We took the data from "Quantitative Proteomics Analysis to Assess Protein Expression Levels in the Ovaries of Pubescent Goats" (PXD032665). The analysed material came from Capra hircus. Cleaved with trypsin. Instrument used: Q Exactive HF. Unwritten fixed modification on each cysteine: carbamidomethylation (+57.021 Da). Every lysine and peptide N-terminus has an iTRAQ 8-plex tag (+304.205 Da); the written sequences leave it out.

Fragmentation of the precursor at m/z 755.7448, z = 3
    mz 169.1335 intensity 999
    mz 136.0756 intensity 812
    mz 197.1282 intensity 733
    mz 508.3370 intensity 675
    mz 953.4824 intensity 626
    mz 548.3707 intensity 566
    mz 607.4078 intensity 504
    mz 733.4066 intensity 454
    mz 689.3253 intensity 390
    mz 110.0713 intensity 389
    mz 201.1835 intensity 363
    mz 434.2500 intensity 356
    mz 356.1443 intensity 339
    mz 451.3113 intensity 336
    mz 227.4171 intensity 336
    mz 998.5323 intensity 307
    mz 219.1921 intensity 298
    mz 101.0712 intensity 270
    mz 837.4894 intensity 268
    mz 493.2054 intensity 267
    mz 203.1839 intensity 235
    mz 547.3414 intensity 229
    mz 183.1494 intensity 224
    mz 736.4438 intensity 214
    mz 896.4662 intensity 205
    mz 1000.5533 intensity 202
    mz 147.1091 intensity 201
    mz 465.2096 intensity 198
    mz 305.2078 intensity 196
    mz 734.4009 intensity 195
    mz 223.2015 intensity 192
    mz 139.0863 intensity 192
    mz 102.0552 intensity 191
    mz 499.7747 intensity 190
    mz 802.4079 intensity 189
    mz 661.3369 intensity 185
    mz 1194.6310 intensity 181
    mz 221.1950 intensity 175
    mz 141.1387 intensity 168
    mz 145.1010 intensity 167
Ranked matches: no peptide assigned
Precursor neutral mass: 2264.213 Da